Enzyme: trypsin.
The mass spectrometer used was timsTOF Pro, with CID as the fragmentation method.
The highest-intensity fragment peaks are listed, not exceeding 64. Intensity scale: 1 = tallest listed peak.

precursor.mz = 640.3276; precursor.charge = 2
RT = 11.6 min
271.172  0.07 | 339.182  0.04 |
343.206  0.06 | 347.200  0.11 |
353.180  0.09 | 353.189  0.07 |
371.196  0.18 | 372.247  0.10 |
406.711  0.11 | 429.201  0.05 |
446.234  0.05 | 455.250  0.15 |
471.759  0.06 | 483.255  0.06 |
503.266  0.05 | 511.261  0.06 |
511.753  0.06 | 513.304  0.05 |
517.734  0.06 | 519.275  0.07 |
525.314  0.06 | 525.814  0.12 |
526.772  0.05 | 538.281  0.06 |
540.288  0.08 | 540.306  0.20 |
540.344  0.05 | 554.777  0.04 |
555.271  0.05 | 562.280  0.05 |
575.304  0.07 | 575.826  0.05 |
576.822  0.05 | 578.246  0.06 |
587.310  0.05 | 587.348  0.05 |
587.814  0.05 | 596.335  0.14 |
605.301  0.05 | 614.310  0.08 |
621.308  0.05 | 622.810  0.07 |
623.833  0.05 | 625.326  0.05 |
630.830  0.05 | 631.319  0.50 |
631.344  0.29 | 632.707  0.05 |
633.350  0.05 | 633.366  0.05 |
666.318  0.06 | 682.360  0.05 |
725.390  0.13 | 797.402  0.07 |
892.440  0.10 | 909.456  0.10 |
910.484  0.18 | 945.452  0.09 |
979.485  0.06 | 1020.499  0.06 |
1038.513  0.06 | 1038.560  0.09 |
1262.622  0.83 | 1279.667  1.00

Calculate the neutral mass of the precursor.
A neutral mass of 1278.641 Da follows from (m/z − 1.00728) × 2.

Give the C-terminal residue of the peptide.
Arginine, written R.

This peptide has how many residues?
11 residues.

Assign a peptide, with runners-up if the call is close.
QIEPSEGHQVR, secure

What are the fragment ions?
343.206 is a3 | 353.180 is b3-H2O | 371.196 is b3 | 406.711 is y7(2+) | 446.234 is y8-H2O(2+) | 555.271 is b5 | 596.335 is y5 | 631.319 is prec-H2O(2+) | 666.318 is b6-H2O | 725.390 is y6 | 892.440 is y8-NH3 | 909.456 is y8 | 1020.499 is y9-H2O | 1038.513 is y9